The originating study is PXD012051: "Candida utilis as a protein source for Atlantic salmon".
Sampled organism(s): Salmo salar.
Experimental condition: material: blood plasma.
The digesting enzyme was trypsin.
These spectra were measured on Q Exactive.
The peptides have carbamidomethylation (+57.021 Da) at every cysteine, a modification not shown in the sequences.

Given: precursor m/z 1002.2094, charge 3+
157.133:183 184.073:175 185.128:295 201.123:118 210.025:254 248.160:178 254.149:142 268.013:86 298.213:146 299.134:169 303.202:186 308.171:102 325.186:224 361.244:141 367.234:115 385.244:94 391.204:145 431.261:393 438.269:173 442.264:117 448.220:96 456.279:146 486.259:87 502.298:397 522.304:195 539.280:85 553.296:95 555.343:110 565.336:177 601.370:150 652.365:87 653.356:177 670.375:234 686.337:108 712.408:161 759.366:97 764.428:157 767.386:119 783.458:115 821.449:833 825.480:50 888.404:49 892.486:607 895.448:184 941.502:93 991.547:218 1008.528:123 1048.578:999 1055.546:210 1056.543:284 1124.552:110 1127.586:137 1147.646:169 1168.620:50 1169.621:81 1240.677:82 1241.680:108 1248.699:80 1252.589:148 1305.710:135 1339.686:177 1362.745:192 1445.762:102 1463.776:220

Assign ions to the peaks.
y3 at 303.202; y5 at 431.261; y6 at 502.298; y7 at 601.370; y8 at 764.428; y9 at 821.449; y10 at 892.486; y11 at 991.547; y12 at 1048.578; y13 at 1147.646; y14 at 1248.699; y15 at 1305.710; y15++ at 653.356; y16 at 1362.745; y17 at 1463.776; b2 at 185.128; b3 at 298.213; b4 at 385.244; b5 at 456.279; b6 at 555.343; b7 at 670.375; b8 at 783.458; b11 at 1056.543; b12 at 1127.586; b13 at 1240.677; y17-H2O at 1445.762; b4-H2O at 367.234; b5-H2O at 438.269; b7-H2O at 652.365; a2 at 157.133; LS internal at 201.123; b13 13C at 1241.680

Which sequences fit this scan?
AILSAVDLGTDALMAVTGGTVGVAGYVAGAGVK
Estimated probability: 0.99
Also possible: none close

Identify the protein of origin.
Uncharacterized protein LOC106565525 (LOC106565525, A0A1S3LCM0), residues 373 to 405; number of other genes with the same peptide: 1.

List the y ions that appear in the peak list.
y3, y5, y6, y7, y8, y9, y10, y11, y12, y13, y14, y15, y16 and y17.

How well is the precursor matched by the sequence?
+3.8 ppm, based on a calculated m/z of 1002.2056.